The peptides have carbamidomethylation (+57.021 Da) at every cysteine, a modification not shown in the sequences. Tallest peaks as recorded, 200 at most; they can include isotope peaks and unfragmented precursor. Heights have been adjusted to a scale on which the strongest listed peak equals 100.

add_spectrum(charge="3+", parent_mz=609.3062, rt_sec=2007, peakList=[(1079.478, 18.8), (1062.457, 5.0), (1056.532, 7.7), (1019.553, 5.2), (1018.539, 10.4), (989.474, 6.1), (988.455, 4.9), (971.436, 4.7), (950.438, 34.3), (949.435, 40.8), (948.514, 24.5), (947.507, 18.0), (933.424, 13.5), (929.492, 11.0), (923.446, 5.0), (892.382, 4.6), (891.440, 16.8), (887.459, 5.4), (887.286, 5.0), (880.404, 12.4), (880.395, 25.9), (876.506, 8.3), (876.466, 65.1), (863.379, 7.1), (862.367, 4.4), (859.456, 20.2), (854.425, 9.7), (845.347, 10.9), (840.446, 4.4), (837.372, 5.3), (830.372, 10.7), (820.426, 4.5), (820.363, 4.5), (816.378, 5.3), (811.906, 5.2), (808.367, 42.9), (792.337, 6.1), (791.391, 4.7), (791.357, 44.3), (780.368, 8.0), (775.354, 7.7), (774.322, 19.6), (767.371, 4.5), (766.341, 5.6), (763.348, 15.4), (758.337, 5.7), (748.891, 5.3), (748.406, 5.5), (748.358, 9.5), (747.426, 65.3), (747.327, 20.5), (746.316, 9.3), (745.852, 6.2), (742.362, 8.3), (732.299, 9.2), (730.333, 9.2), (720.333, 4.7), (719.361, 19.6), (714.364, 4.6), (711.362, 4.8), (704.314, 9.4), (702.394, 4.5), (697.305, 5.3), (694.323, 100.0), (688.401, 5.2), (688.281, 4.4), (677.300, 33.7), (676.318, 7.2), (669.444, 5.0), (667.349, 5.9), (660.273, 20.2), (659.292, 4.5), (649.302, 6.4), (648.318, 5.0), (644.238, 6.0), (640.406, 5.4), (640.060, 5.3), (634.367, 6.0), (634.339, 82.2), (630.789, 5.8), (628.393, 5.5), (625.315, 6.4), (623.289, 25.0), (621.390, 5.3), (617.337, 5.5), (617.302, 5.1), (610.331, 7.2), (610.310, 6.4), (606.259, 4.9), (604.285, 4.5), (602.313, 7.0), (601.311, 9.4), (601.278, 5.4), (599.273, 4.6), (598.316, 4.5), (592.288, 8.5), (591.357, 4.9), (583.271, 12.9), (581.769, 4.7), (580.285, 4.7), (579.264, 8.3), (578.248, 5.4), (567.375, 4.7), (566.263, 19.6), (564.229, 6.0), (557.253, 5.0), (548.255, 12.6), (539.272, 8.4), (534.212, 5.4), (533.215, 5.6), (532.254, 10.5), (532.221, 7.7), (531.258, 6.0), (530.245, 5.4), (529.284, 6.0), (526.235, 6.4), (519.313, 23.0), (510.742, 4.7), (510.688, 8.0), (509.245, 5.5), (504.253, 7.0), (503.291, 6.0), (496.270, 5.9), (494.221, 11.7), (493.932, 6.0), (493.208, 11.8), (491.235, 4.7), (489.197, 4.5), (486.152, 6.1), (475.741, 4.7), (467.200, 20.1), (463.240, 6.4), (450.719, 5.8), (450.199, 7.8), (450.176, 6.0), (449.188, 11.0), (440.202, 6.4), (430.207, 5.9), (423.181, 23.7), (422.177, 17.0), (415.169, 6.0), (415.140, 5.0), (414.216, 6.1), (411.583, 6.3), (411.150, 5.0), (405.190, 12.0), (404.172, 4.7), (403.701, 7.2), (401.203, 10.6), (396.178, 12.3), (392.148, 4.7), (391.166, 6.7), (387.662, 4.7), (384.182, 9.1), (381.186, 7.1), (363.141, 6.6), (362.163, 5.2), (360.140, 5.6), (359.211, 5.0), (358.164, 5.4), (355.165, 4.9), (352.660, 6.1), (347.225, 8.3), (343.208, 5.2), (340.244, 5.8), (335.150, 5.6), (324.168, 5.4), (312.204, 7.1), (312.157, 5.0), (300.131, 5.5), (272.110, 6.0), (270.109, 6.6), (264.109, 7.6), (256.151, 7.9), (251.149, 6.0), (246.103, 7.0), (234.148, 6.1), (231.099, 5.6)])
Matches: {"NAGSHVQNAAELDTALSK": "99%"}
Chemical formula: C75H124N24O29 | Calculated mass: 1824.8966 Da | Precursor mass error: +0.1 ppm | Bond coverage: 12 of 17 | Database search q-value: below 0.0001 | From protein: Transcobalamin II (tcn2, A0A8C9XW18) | Position in protein: 226-243 | Neutral mass: 1824.897 Da
Annotation: 234.148 (y(2)+), 324.168 (internal-SHV), 347.225 (y(3)+), 381.186 (internal-GSHV), 396.178 (b(8)-NH3++), 401.203 (internal-LDTA), 440.202 (b(9)++), 449.188 (b(5)-H2O+), 450.176 (b(5)-NH3+), 467.200 (b(5)+), 519.313 (y(5)+), 548.255 (b(6)-H2O+), 566.263 (b(6)+), 617.302 (y(6)-NH3+), 634.339 (y(6)+), 676.318 (b(7)-H2O+), 677.300 (b(7)-NH3+), 694.323 (b(7)+), 747.426 (y(7)+), 748.891 (y(14)++), 780.368 (a(8)+), 791.357 (b(8)-NH3+), 808.367 (b(8)+), 811.906 (y(16)-H2O++), 859.456 (y(8)-NH3+), 862.367 (b(9)-NH3+), 876.466 (y(8)+), 929.492 (y(9)-H2O+), 933.424 (b(10)-NH3+), 947.507 (y(9)+), 1018.539 (y(10)+), 1062.457 (b(11)-NH3+), 1079.478 (b(11)+)

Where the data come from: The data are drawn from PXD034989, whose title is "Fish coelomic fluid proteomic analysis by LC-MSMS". The protease used was trypsin. Measurements were performed with timsTOF Pro as the instrument.